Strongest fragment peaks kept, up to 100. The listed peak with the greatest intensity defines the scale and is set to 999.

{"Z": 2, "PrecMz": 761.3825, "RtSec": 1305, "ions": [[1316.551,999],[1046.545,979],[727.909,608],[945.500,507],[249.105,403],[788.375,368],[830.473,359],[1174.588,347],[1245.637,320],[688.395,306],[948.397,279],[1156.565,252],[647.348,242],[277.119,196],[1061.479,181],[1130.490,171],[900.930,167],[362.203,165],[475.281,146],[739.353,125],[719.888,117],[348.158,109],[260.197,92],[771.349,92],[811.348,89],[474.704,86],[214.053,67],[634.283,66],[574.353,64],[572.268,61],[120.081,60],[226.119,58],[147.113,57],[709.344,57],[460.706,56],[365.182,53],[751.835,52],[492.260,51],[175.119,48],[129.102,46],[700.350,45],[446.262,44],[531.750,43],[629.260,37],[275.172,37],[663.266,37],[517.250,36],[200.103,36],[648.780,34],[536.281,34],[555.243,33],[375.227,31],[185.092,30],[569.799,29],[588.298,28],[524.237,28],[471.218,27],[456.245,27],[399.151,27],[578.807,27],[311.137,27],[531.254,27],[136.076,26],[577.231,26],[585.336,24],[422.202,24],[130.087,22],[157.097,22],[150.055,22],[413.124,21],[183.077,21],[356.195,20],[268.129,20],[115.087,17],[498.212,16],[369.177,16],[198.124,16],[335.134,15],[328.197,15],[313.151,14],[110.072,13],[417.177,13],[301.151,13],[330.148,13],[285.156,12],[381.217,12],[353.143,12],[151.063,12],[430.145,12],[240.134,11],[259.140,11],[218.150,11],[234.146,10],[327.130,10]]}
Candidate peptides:
1. FEAQTDAANVISGAK [99%]
Modifications: none; Formula: C65H104N18O24; Calculated mass: 1520.7471 Da; Mass error: +2.2 ppm; Intensity explained: 42%; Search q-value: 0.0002; Neutral mass: 1520.750 Da; Stretches of unproven order: F1-E2
Peak annotations:
- 147.11: y1
- 218.15: y2
- 275.17: y3
- 362.20: y4
- 475.28: y5
- 574.35: y6
- 688.40: y7
- 830.47: y9
- 945.50: y10
- 1046.55: y11
- 1174.59: y12
- 1245.64: y13
- 277.12: b2
- 348.16: b3
- 948.40: b9
- 129.10: y1-H2O
- 130.09: y1-NH3
- 578.81: y12-H2O^2
- 330.15: b3-H2O
- 200.10: int(AQ)
- 285.16: int(ANV)
- 301.15: int(AQT)
- 356.20: int(AANV)
- 120.08: immonium F

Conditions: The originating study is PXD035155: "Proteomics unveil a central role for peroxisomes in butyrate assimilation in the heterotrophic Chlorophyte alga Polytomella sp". The biological source of the sample is Polytomella sp. SAG 198.80. Recorded for this sample: strain: SAG 198.80; material: cells; medium: HAP medium with acetate (1 gC/L); time: exponential growth phase. Proteins were proteolysed with trypsin. Data acquired on Q Exactive HF.